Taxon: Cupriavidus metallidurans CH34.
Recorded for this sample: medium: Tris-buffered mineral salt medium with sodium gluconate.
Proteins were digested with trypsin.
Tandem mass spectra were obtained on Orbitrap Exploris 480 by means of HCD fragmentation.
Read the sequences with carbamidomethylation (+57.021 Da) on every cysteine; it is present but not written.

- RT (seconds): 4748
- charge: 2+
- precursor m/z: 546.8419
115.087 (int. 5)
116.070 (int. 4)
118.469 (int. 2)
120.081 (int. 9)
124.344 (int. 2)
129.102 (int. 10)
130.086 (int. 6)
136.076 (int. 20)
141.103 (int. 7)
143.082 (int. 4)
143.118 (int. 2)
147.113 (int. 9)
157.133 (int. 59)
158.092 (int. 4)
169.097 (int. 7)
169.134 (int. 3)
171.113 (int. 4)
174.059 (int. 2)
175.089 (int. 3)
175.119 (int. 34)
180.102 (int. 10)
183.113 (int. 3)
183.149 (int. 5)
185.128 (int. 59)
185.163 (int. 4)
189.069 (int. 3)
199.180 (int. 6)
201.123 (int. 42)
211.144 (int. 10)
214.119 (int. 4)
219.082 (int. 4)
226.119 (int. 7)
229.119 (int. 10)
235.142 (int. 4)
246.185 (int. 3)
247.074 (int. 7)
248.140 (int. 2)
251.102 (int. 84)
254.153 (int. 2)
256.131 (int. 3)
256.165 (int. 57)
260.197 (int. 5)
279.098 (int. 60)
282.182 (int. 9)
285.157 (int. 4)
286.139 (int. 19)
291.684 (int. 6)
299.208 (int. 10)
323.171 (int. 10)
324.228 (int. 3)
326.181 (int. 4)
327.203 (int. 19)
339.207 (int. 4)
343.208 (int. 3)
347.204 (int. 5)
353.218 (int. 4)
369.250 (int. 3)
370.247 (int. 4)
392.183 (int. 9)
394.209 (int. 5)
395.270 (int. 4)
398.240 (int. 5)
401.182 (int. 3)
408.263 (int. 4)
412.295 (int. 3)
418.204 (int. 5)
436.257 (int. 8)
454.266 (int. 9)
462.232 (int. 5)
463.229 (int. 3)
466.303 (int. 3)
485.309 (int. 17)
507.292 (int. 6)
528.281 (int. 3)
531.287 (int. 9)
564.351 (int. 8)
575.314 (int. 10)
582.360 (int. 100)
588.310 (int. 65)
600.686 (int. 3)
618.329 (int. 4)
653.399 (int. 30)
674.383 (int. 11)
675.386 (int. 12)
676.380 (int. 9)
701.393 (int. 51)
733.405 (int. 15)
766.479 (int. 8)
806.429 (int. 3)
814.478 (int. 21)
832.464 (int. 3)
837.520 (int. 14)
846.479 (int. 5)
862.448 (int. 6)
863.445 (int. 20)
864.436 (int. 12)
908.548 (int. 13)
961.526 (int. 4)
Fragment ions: y(1) +K (147.113), y(2) +L (260.197), y(4) +PQ (485.309), y(5) +P (582.360), y(5)++ (291.684), y(6) +A (653.399), y(7) +L (766.479), y(8) +A (837.520), y(9) +A (908.548), b(2) +AL (185.128), b(3) +A (256.165), b(4) +A (327.203), y(1)-H2O (129.102), y(1)-NH3 (130.086), y(3)-H2O (370.247), a(2) (157.133), a(4) (299.208), internal LAP (282.182), internal PPQ (323.171), internal ALAP (353.218), internal LAAL (369.250), internal APPQ (394.209), internal PPQL (436.257)
Interpretation: ALAALAPPQLK
Conf.: 99%
Also possible: none in contention
Modifications: none
Theoretical neutral mass: 1091.6703 Da
Matched intensity: 38%
Bond coverage: 8 of 10
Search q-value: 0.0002
Taxon: Cupriavidus metallidurans
Order taken from the database: A1-L2, P8-Q9
Probably mixed in: DYLLGLQDR, 2+, precursor 546.79. Ions: y(1) (175.119), b(2) (279.098), b(3) (392.183), y(3) (418.204), y(4) (531.287), y(5) (588.310), y(6) (701.393), y(7) (814.478)